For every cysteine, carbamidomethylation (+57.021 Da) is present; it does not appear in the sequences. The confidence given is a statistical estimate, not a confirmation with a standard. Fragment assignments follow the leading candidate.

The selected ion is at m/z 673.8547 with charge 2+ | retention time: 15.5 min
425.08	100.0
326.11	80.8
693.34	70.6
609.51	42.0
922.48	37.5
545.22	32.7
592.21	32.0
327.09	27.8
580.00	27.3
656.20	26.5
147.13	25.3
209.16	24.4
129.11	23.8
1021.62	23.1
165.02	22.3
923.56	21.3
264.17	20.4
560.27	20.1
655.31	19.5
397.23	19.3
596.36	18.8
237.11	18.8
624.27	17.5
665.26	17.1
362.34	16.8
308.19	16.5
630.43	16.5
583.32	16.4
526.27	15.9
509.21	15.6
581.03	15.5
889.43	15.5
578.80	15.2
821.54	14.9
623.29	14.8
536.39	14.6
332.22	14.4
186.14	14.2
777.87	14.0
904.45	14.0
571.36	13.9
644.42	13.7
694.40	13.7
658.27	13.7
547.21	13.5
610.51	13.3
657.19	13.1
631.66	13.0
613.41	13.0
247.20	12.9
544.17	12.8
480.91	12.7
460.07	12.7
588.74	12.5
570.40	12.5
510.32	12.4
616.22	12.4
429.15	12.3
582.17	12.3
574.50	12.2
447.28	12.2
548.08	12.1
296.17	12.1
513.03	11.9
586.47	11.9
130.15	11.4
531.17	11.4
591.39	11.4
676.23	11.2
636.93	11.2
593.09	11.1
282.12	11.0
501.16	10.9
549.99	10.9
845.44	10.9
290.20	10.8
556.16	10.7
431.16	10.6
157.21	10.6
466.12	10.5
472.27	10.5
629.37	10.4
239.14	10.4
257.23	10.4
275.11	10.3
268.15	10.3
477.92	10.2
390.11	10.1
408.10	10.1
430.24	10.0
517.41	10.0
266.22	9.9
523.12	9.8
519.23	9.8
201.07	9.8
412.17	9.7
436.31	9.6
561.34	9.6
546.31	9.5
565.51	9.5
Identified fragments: y1 +K 147.13; y2 +Q 275.11; y3 +S 362.34; y4 +F 509.21; y5 +S 596.36; y6 +P 693.34; y7 +K 821.54; y8 +T 922.48; y9 +V 1021.62; y10 2+ +H 580.00; b3 +STH 326.11; b4 +V 425.08; b5 +T 526.27; y1-H2O 129.11; y8-H2O 904.45; b3-H2O 308.19; a4 397.23; y6 M+1 694.40; y8 M+1 923.56
Putative IDs: {"STHVTKPSFSQK": "99%"}
Mods: none
Molecular formula: C59H95N17O19
Theoretical neutral mass: 1345.6990 Da
Bond coverage: 10 of 11
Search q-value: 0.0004
Protein: Rho GTPase-activating protein 21 (ARHGAP21, Q5T5U3)
Location: 630-641
Termini: one end was not made by the enzyme

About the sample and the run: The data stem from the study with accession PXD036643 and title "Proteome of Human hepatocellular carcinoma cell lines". The analysed material came from Homo sapiens. Cells lysed in T-PER with sonication, FASP trypsin digestion, high-pH reversed-phase tip fractionation into six fractions; nanoLC C18 80-min gradient on Orbitrap Fusion Lumos, DDA with HCD and ion-trap MS2. Sample details: run type: fraction series; strain: HCCLM3; material: cultured cells; health: hepatocellular carcinoma; medium: DMEM with 10% fetal bovine serum; extract: whole-cell lysate tryptic peptides, high-pH reversed-phase fractionated; fraction: 4. Digest: trypsin. The experiment used HCD for fragmentation. The fragment scans are low resolution (about ±0.5 m/z).